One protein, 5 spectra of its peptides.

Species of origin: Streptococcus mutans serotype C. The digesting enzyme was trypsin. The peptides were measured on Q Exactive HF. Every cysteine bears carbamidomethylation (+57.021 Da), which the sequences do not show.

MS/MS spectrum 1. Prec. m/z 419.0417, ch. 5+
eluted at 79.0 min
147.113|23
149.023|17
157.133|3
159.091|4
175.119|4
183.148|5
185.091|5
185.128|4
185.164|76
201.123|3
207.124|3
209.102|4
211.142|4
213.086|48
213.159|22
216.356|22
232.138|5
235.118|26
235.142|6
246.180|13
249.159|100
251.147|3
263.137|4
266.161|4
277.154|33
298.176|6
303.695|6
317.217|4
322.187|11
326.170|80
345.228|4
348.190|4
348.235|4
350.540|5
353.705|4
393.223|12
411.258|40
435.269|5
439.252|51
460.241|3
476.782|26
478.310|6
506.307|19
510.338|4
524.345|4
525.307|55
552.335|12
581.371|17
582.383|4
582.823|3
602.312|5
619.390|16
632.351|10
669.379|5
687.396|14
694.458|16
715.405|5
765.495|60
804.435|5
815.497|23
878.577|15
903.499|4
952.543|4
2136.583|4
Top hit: IPDIIYIVDPHKEQIAVK
Match confidence: 0.99
Fragment ions: y1 at 147.113 | a2 at 183.148 | b2 at 211.142 | y2 at 246.180 | a3 at 298.176 | y3 at 317.217 | b3 at 326.170 | y9^3+ at 350.540 | a4 at 411.258 | b4 at 439.252 | y8^2+ at 476.782 | a5 at 524.345 | y9^2+ at 525.307 | b5 at 552.335 | y10^2+ at 582.823 | internal PDIIY at 602.312 | y11^2+ at 632.351 | y6 at 687.396 | b6 at 715.405 | y7 at 815.497 | y8 at 952.543
Probably co-isolated: LVYLALAHIIK/3 at m/z 418.60, with b2 at 213.159 | y4 at 510.338 | y5 at 581.371 | y6 at 694.458 | y7 at 765.495 | y8 at 878.577

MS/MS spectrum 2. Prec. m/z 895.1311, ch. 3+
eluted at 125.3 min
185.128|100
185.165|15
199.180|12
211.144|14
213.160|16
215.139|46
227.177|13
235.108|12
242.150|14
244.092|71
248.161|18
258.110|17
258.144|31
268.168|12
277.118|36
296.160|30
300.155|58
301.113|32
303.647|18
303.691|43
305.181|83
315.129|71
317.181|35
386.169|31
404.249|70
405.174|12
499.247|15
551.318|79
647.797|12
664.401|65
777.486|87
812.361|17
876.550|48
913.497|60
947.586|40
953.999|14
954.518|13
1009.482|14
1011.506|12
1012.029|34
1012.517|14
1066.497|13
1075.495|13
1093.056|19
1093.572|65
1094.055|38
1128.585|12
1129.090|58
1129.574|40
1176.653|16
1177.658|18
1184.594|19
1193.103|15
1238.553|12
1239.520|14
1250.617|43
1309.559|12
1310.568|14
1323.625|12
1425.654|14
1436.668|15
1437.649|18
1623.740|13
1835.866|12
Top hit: LADQAYDFVRDAAANDAVILFVGTK
Match confidence: 0.99
Fragment ions: b2 at 185.128 | y2 at 248.161 | internal DAA at 258.110 | internal VGT at 258.144 | b3 at 300.155 | internal AND at 301.113 | y3 at 305.181 | internal ADQ at 315.129 | internal ADQA at 386.169 | y4 at 404.249 | b5 at 499.247 | y5 at 551.318 | b11^2+ at 647.797 | y6 at 664.401 | y7 at 777.486 | y8 at 876.550 | y9 at 947.586 | y20^2+ at 1093.056 | y21^2+ at 1128.585 | y11 at 1176.653 | y11 isotope at 1177.658 | b13 at 1436.668

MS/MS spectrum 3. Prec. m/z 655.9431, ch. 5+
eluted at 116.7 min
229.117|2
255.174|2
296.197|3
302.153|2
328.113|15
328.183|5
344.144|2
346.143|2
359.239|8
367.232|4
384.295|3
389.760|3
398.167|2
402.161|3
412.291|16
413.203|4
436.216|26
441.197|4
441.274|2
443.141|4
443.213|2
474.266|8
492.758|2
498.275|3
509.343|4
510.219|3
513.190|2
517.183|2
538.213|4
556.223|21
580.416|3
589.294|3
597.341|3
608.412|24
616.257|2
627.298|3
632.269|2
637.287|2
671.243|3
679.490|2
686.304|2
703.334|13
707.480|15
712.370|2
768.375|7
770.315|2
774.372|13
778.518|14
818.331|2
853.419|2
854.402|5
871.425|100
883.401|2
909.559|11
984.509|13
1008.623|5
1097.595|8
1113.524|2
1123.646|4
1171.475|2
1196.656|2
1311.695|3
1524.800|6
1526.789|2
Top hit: KLGIPVVAMVDTNADPDDIDVIIPANDDAIR
Match confidence: 0.99
Fragment ions: internal DI at 229.117 | b5^2+ at 255.174 | b6-NH3^2+ at 296.197 | internal VAM at 302.153 | internal DPD at 328.113 | internal DDI at 344.144 | internal MVD at 346.143 | y3 at 359.239 | internal GIPV at 367.232 | a4 at 384.295 | b8^2+ at 389.760 | internal NADP at 398.167 | internal DTNA at 402.161 | b4 at 412.291 | y8^2+ at 436.216 | internal PDDI at 441.197 | internal DPDD at 443.141 | internal DIDV at 443.213 | y4 at 474.266 | y9^2+ at 492.758 | internal PVVAM at 498.275 | b5 at 509.343 | internal PANDD at 513.190 | internal PDDID at 556.223 | a6 at 580.416 | y5 at 589.294 | internal PVVAMV at 597.341 | b6 at 608.412 | y6-NH3 at 686.304 | y6 at 703.334 | b7 at 707.480 | y7 at 774.372 | b8 at 778.518 | y8-H2O at 853.419 | y8-NH3 at 854.402 | y8 at 871.425 | b9 at 909.559 | y9 at 984.509 | b10 at 1008.623 | y10 at 1097.595 | b11 at 1123.646 | y11 at 1196.656 | y12 at 1311.695 | b15 at 1524.800

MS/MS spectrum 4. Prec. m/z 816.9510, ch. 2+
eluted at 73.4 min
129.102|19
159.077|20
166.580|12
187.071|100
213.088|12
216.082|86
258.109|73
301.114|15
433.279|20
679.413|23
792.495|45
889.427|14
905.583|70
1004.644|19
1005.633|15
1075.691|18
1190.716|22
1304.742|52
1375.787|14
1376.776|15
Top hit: DAAANDAVILFVGTKK
Match confidence: 0.99
Fragment ions: y1-H2O at 129.102 | a2 at 159.077 | b2 at 187.071 | b3 at 258.109 | internal AND at 301.114 | y4 at 433.279 | y6 at 679.413 | y7 at 792.495 | y8 at 905.583 | y9 at 1004.644 | y10 at 1075.691 | y11 at 1190.716 | y12 at 1304.742 | y13 at 1375.787

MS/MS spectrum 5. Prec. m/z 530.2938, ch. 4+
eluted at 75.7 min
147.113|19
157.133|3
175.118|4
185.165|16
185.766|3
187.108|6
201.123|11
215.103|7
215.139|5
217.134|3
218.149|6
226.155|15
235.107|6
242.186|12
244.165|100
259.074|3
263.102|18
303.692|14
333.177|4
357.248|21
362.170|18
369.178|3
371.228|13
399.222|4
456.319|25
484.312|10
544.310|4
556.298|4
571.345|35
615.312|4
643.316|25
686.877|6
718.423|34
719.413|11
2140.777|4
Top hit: LKEIKQM[Oxidation]EVDGIFDVLPK
Match confidence: 0.99
Fragment ions: y1 at 147.113 | internal VD-CO at 187.108 | internal VD at 215.103 | y2-H2O at 226.155 | internal FD-CO at 235.107 | b2 at 242.186 | y2 at 244.165 | internal FD at 263.102 | y3 at 357.248 | internal FDV at 362.170 | b3 at 371.228 | y4 at 456.319 | b4 at 484.312 | y5 at 571.345

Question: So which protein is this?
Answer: Small ribosomal subunit protein uS2 (rpsB, Q8DS11).

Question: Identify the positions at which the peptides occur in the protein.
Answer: LADQAYDFVRDAAANDAVILFVGTK (49-73), DAAANDAVILFVGTKK (59-74), LKEIKQMEVDGIFDVLPK (114-131), IPDIIYIVDPHKEQIAVK (157-174), KLGIPVVAMVDTNADPDDIDVIIPANDDAIR (178-208).

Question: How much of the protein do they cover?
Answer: They account for 93 of the protein's 261 residues (36%).